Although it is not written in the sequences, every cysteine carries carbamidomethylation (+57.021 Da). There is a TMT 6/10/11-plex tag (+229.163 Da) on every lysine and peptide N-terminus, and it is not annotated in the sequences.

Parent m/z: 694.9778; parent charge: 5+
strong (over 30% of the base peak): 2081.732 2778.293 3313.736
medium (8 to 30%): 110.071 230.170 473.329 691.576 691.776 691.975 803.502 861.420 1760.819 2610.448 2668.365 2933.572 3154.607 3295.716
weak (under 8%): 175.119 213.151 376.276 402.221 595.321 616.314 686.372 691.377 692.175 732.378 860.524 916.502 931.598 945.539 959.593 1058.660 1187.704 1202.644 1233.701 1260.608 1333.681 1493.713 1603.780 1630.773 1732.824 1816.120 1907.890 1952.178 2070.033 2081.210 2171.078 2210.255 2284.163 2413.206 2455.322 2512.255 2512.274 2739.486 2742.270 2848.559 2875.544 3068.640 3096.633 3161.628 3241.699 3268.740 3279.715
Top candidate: TKDGVVEITGKHEERQDEHGYISR (0.99)
Formula: C141[13C]12H247N40[15N]3O48
Matched intensity: 40%
Backbone bonds with an ion: 15 of 23
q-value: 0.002
Protein match: Heat shock protein beta-1 (HSPB1, P04792)
Position in protein: 113-136
Order not shown by the fragments: T1-D3, G10-K11, H12-E14, R15-D17, I22-S23
Peak assignments: 175.119 (y1) | 595.321 (y5) | 732.378 (y6) | 861.420 (y7) | 1260.608 (y10) | 2070.033 (y15) | 2171.078 (y16) | 2284.163 (y17) | 2413.206 (y18) | 2512.274 (y19) | 2668.365 (y21) | 803.502 (b3) | 860.524 (b4) | 959.593 (b5) | 1058.660 (b6) | 1187.704 (b7) | 1816.120 (b11) | 2610.448 (b17) | 2739.486 (b18) | 2933.572 (b20) | 3096.633 (b21) | 3279.715 (b23-NH3) | 931.598 (a5) | 3068.640 (a21) | 691.377 (parent-H2O^5) | 691.576 (parent-NH3^5) | 110.071 (Imm-H) | 230.170 (cleaved tag) | 691.776 (parent-NH3^5 iso1) | 691.975 (parent-NH3^5 iso2) | 692.175 (parent-NH3^5 iso3)

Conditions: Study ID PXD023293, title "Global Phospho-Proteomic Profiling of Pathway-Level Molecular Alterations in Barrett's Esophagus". Organism of origin: Homo sapiens. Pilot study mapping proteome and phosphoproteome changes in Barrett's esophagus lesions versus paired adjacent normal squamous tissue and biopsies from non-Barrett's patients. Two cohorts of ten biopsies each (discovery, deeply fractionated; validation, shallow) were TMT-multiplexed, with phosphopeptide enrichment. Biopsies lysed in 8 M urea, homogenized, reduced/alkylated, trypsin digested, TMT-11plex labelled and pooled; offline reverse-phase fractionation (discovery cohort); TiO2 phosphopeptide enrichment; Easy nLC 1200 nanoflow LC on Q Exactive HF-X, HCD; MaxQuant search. Protease: trypsin. The peptides were measured on Q Exactive HF-X. The peak lists were processed by MaxQuant, which moves fragments of known charge to their 1+ m/z.